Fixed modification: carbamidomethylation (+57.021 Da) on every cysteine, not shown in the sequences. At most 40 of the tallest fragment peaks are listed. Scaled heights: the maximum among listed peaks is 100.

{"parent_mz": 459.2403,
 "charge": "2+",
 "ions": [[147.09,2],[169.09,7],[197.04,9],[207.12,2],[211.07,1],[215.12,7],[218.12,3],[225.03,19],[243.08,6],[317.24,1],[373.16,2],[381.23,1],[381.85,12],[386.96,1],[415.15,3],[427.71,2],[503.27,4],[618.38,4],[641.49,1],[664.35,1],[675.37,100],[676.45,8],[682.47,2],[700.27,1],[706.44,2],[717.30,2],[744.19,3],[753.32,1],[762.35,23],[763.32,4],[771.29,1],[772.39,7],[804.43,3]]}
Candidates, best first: {"[+42.0106]-LSGDWVAK": "75%"}
Observed mass: 916.466 Da
Peaks accounted for:
147.09 → y1+
218.12 → y2+
317.24 → y3+
503.27 → y4+
618.38 → y5+
675.37 → y6+
762.35 → y7+
381.85 → y7++
243.08 → b2+
415.15 → b4+
700.27 → b6+
225.03 → b2-H2O+
753.32 → b7-H2O+
215.12 → a2+
676.45 → y6+ iso1
763.32 → y7+ iso1

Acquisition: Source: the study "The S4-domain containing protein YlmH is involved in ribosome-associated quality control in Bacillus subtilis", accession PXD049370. Sample organism: Bacillus subtilis subsp. subtilis str. 168. The study looks for new ribosome rescue factors in Bacillus subtilis and identifies YlmH as a ribosome-associated quality control factor. Proteomics of anti-FLAG pull-downs (YlmH-FLAG, other tagged proteins and an untagged control) confirmed that YlmH co-purifies with 50S ribosomal subunit proteins. The sample: strain: 168; material: cells; medium: LB; extract: anti-FLAG affinity pull-down, in-gel tryptic digest. The protein sample was treated with trypsin for digestion. Measurements were performed with Q Exactive Plus as the instrument. Fragment tolerance: 0.5 m/z.